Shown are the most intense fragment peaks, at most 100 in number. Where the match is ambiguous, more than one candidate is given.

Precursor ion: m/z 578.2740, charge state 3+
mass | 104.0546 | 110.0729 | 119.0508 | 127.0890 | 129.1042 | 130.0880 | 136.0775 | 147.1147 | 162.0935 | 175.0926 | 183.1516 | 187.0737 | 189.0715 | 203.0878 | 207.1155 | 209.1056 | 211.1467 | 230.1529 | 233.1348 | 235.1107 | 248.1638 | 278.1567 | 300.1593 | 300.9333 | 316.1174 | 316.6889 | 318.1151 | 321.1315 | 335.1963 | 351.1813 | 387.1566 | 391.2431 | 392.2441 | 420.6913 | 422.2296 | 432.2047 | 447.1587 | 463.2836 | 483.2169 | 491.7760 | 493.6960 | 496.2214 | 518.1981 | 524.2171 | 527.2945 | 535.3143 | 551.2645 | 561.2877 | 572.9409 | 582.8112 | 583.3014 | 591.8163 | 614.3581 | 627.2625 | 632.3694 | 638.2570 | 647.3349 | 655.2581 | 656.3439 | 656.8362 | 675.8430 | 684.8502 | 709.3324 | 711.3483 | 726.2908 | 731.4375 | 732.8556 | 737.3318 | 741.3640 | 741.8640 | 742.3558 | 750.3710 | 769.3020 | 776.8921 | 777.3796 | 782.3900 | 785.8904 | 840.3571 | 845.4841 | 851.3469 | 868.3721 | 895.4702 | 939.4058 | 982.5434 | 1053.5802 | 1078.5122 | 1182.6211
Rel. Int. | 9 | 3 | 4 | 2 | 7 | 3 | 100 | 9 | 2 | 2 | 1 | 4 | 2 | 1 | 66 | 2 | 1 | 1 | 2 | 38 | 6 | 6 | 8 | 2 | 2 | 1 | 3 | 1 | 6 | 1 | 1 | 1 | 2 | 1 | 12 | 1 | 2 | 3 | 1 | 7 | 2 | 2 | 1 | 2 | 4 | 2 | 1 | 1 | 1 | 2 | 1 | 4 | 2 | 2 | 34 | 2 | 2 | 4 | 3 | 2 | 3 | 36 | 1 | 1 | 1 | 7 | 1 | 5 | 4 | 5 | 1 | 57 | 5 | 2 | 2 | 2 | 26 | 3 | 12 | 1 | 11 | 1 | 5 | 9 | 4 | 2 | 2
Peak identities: no ion series assigned
ID: none found

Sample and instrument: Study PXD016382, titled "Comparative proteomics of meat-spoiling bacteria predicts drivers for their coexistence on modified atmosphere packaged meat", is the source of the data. The sample: material: bacterial cells; medium: meat simulation medium; time: exponential growth phase. The digesting enzyme was trypsin. Which instrument and fragmentation? Q Exactive HF-X and HCD.